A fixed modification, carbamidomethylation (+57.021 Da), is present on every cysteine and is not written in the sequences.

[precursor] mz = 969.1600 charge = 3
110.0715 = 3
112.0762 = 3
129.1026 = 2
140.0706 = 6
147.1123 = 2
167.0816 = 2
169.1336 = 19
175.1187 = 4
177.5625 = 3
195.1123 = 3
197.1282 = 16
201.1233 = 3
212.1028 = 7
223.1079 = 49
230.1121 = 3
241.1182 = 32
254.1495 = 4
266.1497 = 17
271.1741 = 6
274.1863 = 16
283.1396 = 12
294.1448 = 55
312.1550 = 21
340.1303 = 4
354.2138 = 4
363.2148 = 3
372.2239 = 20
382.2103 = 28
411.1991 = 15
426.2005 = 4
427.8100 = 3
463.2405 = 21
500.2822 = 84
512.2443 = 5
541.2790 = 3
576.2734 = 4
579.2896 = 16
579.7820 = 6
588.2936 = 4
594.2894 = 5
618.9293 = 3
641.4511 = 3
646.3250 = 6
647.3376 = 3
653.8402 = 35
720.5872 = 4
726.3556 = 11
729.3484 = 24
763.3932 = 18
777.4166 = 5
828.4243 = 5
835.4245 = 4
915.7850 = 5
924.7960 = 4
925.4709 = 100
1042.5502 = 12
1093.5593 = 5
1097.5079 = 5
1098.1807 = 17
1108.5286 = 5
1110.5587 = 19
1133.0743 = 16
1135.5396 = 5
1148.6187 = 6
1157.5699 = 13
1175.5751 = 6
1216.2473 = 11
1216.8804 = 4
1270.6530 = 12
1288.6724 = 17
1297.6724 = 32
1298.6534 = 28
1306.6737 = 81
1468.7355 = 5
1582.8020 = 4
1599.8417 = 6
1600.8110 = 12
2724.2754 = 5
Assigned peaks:
  110.0715 imm(H)
  112.0762 a1
  140.0706 b1
  169.1336 int(PV-CO)
  175.1187 y1
  197.1282 int(PV)
  212.1028 int(PN)
  223.1079 b2-H2O
  230.1121 int(QT)
  241.1182 b2
  254.1495 int(PVG)
  274.1863 y2
  283.1396 int(APN)
  294.1448 b3-H2O
  312.1550 b3
  382.2103 int(PVGQ)
  411.1991 int(PNAQ)
  426.2005 int(PVGGD)
  463.2405 y9++
  500.2822 y4
  512.2443 int(PNAQT)
  576.2734 b6-H2O
  594.2894 b6
  653.8402 y13++
  729.3484 y7
  828.4243 y8
  925.4709 y9
  1110.5587 y11
  1288.6724 y13-H2O
  1297.6724 y26++
  1306.6737 y13
  1582.8020 b16-NH3
Best hit: [Acetyl]-PTAPNAQTPSHLGATLPVGQPVGGDPEVR - highly likely
Formula: C126H201N37O42
Monoisotopic mass: 2904.4730 Da
Error: -5.1 ppm
Residues whose order the peaks leave open: P4-A6, Q7-L16, P17-V18, G19-Q20, G23-D25, P26-E27

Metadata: Sample: Homo sapiens. Peptides were generated by digestion with trypsin. Method used for fragmentation: HCD.